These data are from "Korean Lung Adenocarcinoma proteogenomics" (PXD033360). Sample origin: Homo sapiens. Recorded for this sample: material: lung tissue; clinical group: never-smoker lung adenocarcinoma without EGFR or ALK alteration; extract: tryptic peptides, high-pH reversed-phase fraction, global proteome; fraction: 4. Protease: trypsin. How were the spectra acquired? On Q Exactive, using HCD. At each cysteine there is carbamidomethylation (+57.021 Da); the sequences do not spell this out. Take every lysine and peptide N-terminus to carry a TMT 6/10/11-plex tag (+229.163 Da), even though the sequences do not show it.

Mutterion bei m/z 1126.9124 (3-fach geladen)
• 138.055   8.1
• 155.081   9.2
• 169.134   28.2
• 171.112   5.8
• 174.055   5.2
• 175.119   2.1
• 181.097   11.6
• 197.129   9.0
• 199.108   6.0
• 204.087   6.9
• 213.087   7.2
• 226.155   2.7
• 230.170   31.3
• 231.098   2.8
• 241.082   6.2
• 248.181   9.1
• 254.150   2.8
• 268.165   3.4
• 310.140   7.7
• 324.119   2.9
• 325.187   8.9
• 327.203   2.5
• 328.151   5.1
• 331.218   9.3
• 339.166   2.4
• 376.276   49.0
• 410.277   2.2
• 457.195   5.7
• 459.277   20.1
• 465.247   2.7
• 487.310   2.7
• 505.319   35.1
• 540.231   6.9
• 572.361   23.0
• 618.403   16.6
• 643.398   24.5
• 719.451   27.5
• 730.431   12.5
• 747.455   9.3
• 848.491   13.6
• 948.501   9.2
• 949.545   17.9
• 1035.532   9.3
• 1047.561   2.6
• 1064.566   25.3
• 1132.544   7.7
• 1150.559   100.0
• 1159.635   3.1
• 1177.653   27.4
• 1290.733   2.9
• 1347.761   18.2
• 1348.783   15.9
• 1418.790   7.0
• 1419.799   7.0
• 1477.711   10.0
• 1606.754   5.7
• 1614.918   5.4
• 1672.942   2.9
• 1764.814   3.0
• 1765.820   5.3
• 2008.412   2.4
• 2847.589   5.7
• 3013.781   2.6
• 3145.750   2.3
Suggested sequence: TQLASW(+31.99)SDPTEETGPVAGILDTETLEK (0.90)
Elemental formula: C141[13C]8H238N32[15N]2O54
Calculated monoisotopic mass: 3377.7132 Da
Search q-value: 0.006
From protein: Plectin (PLEC, Q15149)
Position in protein: 4402-4428
Measured neutral mass: 3377.715 Da
Matched peaks: b8 at 1150.559; y1 at 376.276; y2 at 505.319; cleaved tag at 230.170; int PV-CO at 169.134; y4 at 719.451; y8 at 1177.653; y7 at 1064.566; b4 at 643.398; b3 at 572.361; b2 at 459.277; y10 at 1347.761; y6 at 949.545; y3 at 618.403; y5 at 848.491; b5 at 730.431; int PT-H2O at 181.097; b11 at 1477.711; b1 at 331.218; b7 at 1035.532; b6 at 948.501; int GP at 155.081; int PV at 197.129; int GPVA at 325.187; b8-H2O at 1132.544; int PTE-H2O at 310.140; int DP at 213.087; y11 iso1 at 1419.799; y11 at 1418.790; int PT at 199.108; int VA at 171.112; int PTEE at 457.195; b12 at 1606.754; y13 at 1614.918; b14 iso1 at 1765.820; int PTE at 328.151; int PVA at 268.165; y8-H2O at 1159.635; b14 at 1764.814; y9 at 1290.733; int GPV at 254.150; int TE at 231.098; y2-H2O at 487.310